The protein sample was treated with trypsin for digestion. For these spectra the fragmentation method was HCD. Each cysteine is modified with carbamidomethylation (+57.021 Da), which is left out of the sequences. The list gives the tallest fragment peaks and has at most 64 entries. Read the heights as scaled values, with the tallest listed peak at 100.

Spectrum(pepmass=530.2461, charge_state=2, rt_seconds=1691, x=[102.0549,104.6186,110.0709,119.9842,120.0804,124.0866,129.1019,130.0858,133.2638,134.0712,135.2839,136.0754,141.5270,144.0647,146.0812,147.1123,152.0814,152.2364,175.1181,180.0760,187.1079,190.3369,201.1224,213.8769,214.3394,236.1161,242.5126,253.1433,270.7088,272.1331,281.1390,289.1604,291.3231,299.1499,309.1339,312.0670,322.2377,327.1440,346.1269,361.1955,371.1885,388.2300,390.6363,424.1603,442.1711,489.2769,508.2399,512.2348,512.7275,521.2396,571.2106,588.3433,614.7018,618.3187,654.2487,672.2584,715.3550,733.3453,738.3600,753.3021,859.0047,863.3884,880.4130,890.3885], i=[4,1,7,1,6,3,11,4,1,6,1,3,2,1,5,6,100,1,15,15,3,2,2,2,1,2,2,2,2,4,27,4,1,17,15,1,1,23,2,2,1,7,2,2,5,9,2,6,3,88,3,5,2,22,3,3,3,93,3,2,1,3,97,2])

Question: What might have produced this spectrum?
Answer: (+42.01)-HFDETVNR 99%

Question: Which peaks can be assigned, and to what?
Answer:
mz,ion
102.0549,imm E
110.0709,imm H
120.0804,imm F
152.0814,a1
175.1181,y1
180.0760,b1
201.1224,internal TV
272.1331,y2-NH3
289.1604,y2
299.1499,a2
309.1339,b2-H2O
327.1440,b2
388.2300,y3
424.1603,b3-H2O
442.1711,b3
489.2769,y4
521.2396,p-H2O 2+
571.2106,b4
618.3187,y5
654.2487,b5-H2O
672.2584,b5
733.3453,y6
863.3884,y7-NH3
880.4130,y7

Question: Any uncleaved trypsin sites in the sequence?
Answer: None were missed.